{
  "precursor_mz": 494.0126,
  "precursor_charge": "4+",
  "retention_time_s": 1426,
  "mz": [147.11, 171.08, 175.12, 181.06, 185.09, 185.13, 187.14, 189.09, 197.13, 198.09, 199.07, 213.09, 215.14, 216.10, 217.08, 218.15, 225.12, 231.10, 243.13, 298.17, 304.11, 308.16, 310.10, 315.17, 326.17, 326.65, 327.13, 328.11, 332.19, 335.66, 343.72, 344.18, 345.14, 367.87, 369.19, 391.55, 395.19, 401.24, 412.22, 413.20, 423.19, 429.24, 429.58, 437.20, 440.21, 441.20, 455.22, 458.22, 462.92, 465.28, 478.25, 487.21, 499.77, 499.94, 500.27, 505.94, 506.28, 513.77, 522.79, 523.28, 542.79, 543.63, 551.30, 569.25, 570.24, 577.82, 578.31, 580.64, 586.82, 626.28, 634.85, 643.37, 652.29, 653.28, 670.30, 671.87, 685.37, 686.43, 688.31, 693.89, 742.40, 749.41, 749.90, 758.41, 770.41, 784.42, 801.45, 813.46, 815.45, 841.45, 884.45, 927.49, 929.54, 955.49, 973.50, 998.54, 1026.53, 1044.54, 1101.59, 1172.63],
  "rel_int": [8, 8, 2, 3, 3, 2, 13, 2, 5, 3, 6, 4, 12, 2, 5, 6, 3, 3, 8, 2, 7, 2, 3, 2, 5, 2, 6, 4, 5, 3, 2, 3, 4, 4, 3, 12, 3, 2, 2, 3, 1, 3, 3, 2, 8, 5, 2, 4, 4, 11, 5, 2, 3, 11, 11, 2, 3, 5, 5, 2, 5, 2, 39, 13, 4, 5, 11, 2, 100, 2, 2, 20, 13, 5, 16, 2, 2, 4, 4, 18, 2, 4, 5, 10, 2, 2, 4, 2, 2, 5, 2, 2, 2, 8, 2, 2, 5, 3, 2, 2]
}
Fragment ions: 147.11 y1 | 185.13 internal IA | 187.14 internal TI-CO | 189.09 internal SE-CO | 197.13 internal TI-H2O | 198.09 b2-H2O | 199.07 b2-NH3 | 213.09 internal ET-H2O | 215.14 internal TI | 216.10 b2 | 217.08 internal SE | 218.15 y2 | 225.12 internal EL-H2O | 231.10 internal ET | 243.13 internal EL | 315.17 y3-NH3 | 326.17 internal LET-H2O | 327.13 b3-H2O | 328.11 b3-NH3 | 332.19 y3 | 343.72 y6++ | 344.18 internal LET | 345.14 b3 | 367.87 y10+++ | 391.55 y11+++ | 401.24 y7++ | 429.24 y12+++ | 429.58 y12+++ isotope | 440.21 b4-H2O | 441.20 b4-NH3 | 458.22 b4 | 462.92 y13+++ | 465.28 y8++ | 505.94 y14+++ | 506.28 y14+++ isotope | 522.79 y9++ | 542.79 y10-NH3++ | 543.63 y15+++ | 551.30 y10++ | 569.25 b5-H2O | 570.24 b5-NH3 | 577.82 y11-H2O++ | 578.31 y11-NH3++ | 586.82 y11++ | 634.85 y12-NH3++ | 643.37 y12++ | 670.30 b6-H2O | 685.37 y13-NH3++ | 686.43 y6 | 688.31 b6 | 693.89 y13++ | 749.41 y14-H2O++ | 749.90 y14-NH3++ | 758.41 y14++ | 784.42 y7-NH3 | 801.45 y7 | 929.54 y8 | 1101.59 y10 | 1172.63 y11
Suggested sequence: QSELETIAGDKDRVVNAK, 0.99
Modifications: none | Calculated mass: 1972.0225 Da | Mass error: -0.6 ppm | Share of listed intensity explained: 75% | Source protein: VWFA domain-containing protein (PMEA_00009234, A0AAU9WQ06) | Location: 172-189 | Observed mass: 1972.021 Da

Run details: The sample under study is from Pocillopora acuta. Conditions of this sample: material: whole larvae (pool of 10); time: planula larva. Proteolytic enzyme: trypsin. Measured on Q Exactive HF (HCD).